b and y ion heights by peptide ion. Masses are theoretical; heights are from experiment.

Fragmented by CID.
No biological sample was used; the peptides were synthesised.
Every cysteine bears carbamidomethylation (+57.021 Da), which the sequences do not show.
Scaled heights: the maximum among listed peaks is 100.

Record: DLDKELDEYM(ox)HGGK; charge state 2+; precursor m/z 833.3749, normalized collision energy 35
261.1557 13 y3
344.1452 6 b3
398.2146 20 y4
415.2005 1 b7²⁺
419.1816 1 y7²⁺
472.2402 17 b4
533.2371 1 y9²⁺
545.2501 17 y5
561.2535 2 b9²⁺
597.7584 6 y10²⁺
601.2828 65 b5
661.8059 100 y11²⁺
703.3007 5 b11²⁺
708.3134 41 y6
714.3668 60 b6
719.3194 49 y12²⁺
731.8114 7 b12²⁺
760.3221 21 b13²⁺
775.8614 90 y13²⁺
837.3560 9 y7
952.3829 76 y8
958.4364 18 b8
1065.4669 85 y9
1121.4998 18 b9
1194.5095 68 y10
1268.5352 13 b10
1322.6045 7 y11
1405.5940 22 b11
1437.6315 3 y12
1462.6155 4 b12
1519.6370 4 b13

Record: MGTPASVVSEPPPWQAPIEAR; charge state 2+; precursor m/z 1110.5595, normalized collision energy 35
375.1987 1 y3
387.1697 1 b4
458.2068 1 b5
488.2827 2 y4
545.2388 1 b6
585.3355 12 y5
631.3380 1 y11²⁺
644.3073 3 b7
656.3726 15 y6
743.3756 5 b8
784.4312 3 y7
830.4077 2 b9
838.4437 1 y15²⁺
881.9598 1 y16²⁺
917.4783 1 y17²⁺
959.4503 36 b10
966.0047 2 y18²⁺
970.5105 1 y8
1056.5031 5 b11
1067.5632 3 y9
1153.5558 1 b12
1164.6160 6 y10
1250.6085 1 b13
1261.6688 100 y11
1390.7114 4 y12
1436.6879 2 b14
1477.7434 8 y13
1564.7465 4 b15
1576.8118 5 y14
1635.7836 2 b16
1675.8802 1 y15
1762.9122 1 y16
1833.9493 1 y17
1974.9630 1 b19

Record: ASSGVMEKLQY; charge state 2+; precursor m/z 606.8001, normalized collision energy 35
182.0812 7 y1
246.1084 1 b3
303.1299 2 b4
310.1397 11 y2
395.6918 1 b8²⁺
402.1983 20 b5
406.2046 1 y6²⁺
423.2238 5 y3
452.2339 7 b9²⁺
455.7388 1 y7²⁺
484.2495 1 y8²⁺
516.2631 100 b10²⁺
527.7655 11 y9²⁺
533.2388 11 b6
551.3188 13 y4
571.2816 2 y10²⁺
662.2814 9 b7
680.3614 20 y5
790.3763 9 b8
811.4019 61 y6
903.4604 32 b9
910.4703 4 y7
967.4918 6 y8
1031.5190 35 b10
1054.5238 3 y9
1141.5558 1 y10

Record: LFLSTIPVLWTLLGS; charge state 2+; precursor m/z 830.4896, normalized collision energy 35
261.1598 1 b2
276.1554 1 y3
374.2438 4 b3
389.2395 1 y4
461.2758 2 b4
490.2871 9 y5
562.3235 5 b5
675.4076 47 b6
676.3665 19 y6
772.4603 2 b7
789.4505 11 y7
871.5287 6 b8
888.5189 1 y8
984.6129 7 b9
985.5717 100 y9
1098.6558 5 y10
1170.6921 7 b10
1199.7035 1 y11
1271.7399 2 b11
1286.7355 7 y12
1384.8239 3 b12
1399.8196 1 y13
1497.9080 1 b13
1546.8879 1 y14

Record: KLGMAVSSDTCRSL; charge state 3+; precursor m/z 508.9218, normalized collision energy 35
219.1339 9 y2
242.1863 2 b2
251.1463 2 b5²⁺
268.1365 9 y4²⁺
299.2078 5 b3
300.6805 13 b6²⁺
318.6603 28 y5²⁺
344.1965 35 b7²⁺
375.2350 15 y3
376.1738 24 y6²⁺
387.7126 6 b8²⁺
419.6898 41 y7²⁺
430.2483 11 b4
445.2260 84 b9²⁺
463.2058 62 y8²⁺
495.7499 98 b10²⁺
501.2854 32 b5
535.2657 76 y4
548.2586 5 y10²⁺
575.7652 10 b11²⁺
600.3538 79 b6
636.3134 52 y5
642.2896 11 y12²⁺
653.8157 57 b12²⁺
687.3858 44 b7
697.3318 100 b13²⁺
698.8316 43 y13²⁺
751.3403 24 y6
774.4178 22 b8
838.3723 9 y7
889.4448 16 b9
925.4044 7 y8
990.4924 3 b10
1024.4728 1 y9

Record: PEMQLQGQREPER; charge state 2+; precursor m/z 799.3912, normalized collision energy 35
227.1026 3 b2
304.1616 1 y2
358.1431 5 b3
401.2143 39 y3
436.2227 1 y7²⁺
486.2017 6 b4
530.2569 9 y4
534.7664 1 b9²⁺
556.7940 2 y9²⁺
599.2858 5 b5
599.2877 5 b10²⁺
620.8233 2 y10²⁺
647.8141 1 b11²⁺
686.3435 100 y11²⁺
686.3580 100 y5
712.3354 7 b12²⁺
727.3444 5 b6
750.8648 3 y12²⁺
784.3658 2 b7
814.4166 1 y6
871.4380 4 y7
912.4244 2 b8
999.4966 2 y8
1068.5255 11 b9
1112.5807 2 y9
1197.5681 53 b10
1294.6208 1 b11
1371.6798 1 y11
1423.6635 23 b12

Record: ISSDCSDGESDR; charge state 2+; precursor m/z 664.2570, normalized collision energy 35
201.1234 10 b2
288.1554 1 b3
290.1459 8 y2
377.1779 44 y3
403.1823 17 b4
463.1694 24 y8²⁺
506.2205 10 y4
520.6829 9 y9²⁺
563.2130 70 b5
563.2420 70 y5
564.1989 72 y10²⁺
607.7150 59 y11²⁺
650.2450 6 b6
678.2689 37 y6
765.2720 100 b7
765.3010 100 y7
822.2934 2 b8
925.3316 63 y8
951.3360 16 b9
1038.3680 2 b10
1040.3585 37 y9
1127.3906 90 y10
1153.3950 7 b11
1214.4226 28 y11

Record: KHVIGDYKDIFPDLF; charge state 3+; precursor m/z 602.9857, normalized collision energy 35
183.1184 1 b3²⁺
239.6604 1 b4²⁺
266.1612 1 b2
268.1712 1 b5²⁺
279.1703 3 y2
365.2296 1 b3
394.1973 1 y3
407.2163 1 b7²⁺
471.2638 2 b8²⁺
478.3136 1 b4
491.2500 18 y4
528.7773 1 b9²⁺
535.3351 1 b5
579.2975 1 y9²⁺
585.3193 23 b10²⁺
638.3184 7 y5
650.3621 2 b6
658.8535 78 b11²⁺
665.3217 1 y11²⁺
707.3799 3 b12²⁺
721.8638 1 y12²⁺
751.4025 1 y6
764.8934 51 b13²⁺
771.3979 1 y13²⁺
813.4254 2 b7
821.4354 100 b14²⁺
839.9274 1 y14²⁺
866.4294 1 y7
941.5203 1 b8
994.5244 1 y8
1056.5472 1 b9
1157.5878 1 y9
1169.6313 1 b10
1316.6997 1 b11

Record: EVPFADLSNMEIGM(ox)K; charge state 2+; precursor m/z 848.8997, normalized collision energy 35
294.1482 1 y2
326.1711 1 b3
351.1697 4 y3
419.6935 1 y7²⁺
464.2537 3 y4
473.2395 1 b4
544.2766 2 b5
593.2963 2 y5
612.7836 1 y11²⁺
659.3035 1 b6
686.3178 1 y12²⁺
724.3368 2 y6
734.8442 100 y13²⁺
772.3876 3 b7
784.3784 1 y14²⁺
838.3798 4 y7
859.4196 1 b8
925.4117 8 y8
973.4625 1 b9
1038.4958 3 y9
1104.5031 1 b10
1153.5228 6 y10
1224.5599 3 y11
1233.5457 2 b11
1346.6296 3 b12
1371.6283 1 y12
1403.6511 1 b13
1468.6810 2 y13
1550.6865 1 b14
1567.7495 1 y14

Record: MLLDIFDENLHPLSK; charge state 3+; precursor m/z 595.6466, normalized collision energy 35
174.1181 1 y3²⁺
234.1448 1 y2
245.1318 7 b2
291.1739 1 y5²⁺
347.2289 1 y3
347.7159 1 y6²⁺
358.2159 3 b3
404.7374 1 y7²⁺
444.2816 5 y4
469.2587 1 y8²⁺
473.2428 3 b4
526.7722 2 y9²⁺
581.3406 2 y5
586.3269 2 b5
600.3064 1 y10²⁺
656.8484 8 y11²⁺
671.3290 1 b11²⁺
694.4246 1 y6
714.3619 26 y12²⁺
719.8554 1 b12²⁺
733.3953 1 b6
770.9039 100 y13²⁺
776.3974 1 b13²⁺
808.4676 1 y7
819.9135 1 b14²⁺
827.4460 20 y14²⁺
848.4222 1 b7
937.5101 1 y8
977.4648 1 b8
1052.5371 1 y9
1091.5078 1 b9
1199.6055 1 y10
1204.5918 1 b10
1312.6896 1 y11